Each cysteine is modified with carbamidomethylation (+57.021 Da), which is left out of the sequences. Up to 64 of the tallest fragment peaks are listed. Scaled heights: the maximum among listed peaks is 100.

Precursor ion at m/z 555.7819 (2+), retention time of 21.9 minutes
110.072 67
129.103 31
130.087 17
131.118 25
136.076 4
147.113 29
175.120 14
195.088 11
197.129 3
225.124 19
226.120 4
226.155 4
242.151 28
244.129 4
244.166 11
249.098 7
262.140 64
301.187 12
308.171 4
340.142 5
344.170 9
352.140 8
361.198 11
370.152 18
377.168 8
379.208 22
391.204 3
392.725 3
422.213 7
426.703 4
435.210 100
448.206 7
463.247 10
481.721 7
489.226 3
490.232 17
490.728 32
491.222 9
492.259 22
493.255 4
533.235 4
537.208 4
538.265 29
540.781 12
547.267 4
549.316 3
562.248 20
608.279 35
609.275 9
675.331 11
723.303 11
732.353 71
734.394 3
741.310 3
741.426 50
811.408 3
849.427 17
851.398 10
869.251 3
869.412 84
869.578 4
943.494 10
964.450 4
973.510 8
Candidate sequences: {"LQHGINADDK": "99%"}
Mods: none
Chemical formula: C46H75N15O17
Theoretical neutral mass: 1109.5465 Da
Bond coverage: 8 of 9
Source protein: Importin-9 (IPO9, Q96P70)
Species: Homo sapiens
Stretches of unproven order: L1-Q2
Labelled peaks:
110.072,imm(H)
129.103,y1-H2O
130.087,y1-NH3
147.113,y1
195.088,internal-HG
225.124,b2-NH3
242.151,b2
244.129,y2-H2O
262.140,y2
308.171,internal-HGI
361.198,b3-H2O
377.168,y3
379.208,b3
422.213,internal-HGIN
435.210,y8 2+
448.206,y4
490.232,y9-H2O 2+
490.728,y9-NH3 2+
547.267,prec-NH3 2+
549.316,b5
562.248,y5
675.331,y6
732.353,y7
734.394,b7
849.427,b8
851.398,y8-H2O
869.412,y8
964.450,b9

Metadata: The sample was sourced from Homo sapiens. Fragmentation used: HCD.